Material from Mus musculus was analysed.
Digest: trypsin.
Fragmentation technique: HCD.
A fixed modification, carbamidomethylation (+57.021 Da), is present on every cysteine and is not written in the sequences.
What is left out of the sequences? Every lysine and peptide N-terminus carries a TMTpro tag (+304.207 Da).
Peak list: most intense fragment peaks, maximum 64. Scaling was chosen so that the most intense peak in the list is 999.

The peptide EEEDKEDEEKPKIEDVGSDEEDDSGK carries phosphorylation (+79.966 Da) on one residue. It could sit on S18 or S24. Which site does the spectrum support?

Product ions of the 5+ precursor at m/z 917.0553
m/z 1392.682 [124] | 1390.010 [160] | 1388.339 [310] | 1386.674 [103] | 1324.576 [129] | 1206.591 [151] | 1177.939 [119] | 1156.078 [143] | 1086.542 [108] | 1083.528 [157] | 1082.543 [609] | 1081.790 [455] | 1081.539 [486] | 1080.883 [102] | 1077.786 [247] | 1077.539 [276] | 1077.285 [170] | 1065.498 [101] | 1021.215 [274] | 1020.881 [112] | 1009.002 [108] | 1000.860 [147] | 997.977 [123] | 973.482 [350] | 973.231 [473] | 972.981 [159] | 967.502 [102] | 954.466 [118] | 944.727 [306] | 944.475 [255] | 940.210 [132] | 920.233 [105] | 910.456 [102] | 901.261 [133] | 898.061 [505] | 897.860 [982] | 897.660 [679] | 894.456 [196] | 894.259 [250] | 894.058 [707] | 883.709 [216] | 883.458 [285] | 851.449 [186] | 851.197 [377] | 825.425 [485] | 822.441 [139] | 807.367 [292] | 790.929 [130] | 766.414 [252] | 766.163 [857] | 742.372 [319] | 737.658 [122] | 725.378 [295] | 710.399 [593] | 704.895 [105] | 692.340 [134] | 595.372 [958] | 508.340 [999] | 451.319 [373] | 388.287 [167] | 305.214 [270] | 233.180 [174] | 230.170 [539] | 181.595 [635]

It is S18, and not S24, that fits y(3) at 595.372, y(4) at 710.399 and y(5) at 825.425. The site is S18, that is, EEEDKEDEEKPKIEDVGS[Phospho]DEEDDSGK.

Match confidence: 99%
Annotated peaks: y(2) (508.340), y(3) (595.372), y(4) (710.399), y(5) (825.425), y(1) (451.319), b(7)++ (742.372), b(10)+++ (725.378), b(4) (807.367), b(15)+++ 13C (1021.215), cleaved tag (305.214), b(3) (692.340), y(10)-H3PO4 (1324.576), y(6) (954.466), b(15)+++ (1020.881), y(7)-H2O (1065.498)